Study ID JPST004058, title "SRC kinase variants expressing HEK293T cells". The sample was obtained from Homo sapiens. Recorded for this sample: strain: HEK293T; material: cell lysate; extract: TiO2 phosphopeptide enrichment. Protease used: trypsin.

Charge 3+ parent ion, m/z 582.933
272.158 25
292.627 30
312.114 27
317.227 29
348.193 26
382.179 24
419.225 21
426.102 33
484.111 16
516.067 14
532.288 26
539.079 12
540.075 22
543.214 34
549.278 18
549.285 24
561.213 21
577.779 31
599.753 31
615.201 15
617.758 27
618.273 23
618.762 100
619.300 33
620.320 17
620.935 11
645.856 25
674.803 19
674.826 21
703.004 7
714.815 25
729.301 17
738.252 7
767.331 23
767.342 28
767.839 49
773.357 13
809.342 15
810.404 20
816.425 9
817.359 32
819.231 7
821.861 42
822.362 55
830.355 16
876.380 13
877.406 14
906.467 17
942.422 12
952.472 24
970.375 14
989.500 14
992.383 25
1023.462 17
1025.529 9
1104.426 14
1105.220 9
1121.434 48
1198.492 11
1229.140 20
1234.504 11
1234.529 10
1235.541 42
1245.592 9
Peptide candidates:
1. NVDAILEEY(ph)ANC(cam)KK: strong, 90%
Monoisotopic mass: 1745.7696 Da | Backbone bonds with an ion: 6 of 13 | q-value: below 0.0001 | Species: Homo sapiens | Precursor neutral mass: 1745.777 Da | Residues the ladder does not order: N1-V2, D3-I5, E8-Y9, N11-K14
Peak annotations:
1121.434 y8
312.114 b3-NH3
617.758 y9++
992.383 y7
767.331 y12++
561.213 y8++
549.278 y4
620.320 y5
1234.504 y9
1198.492 b10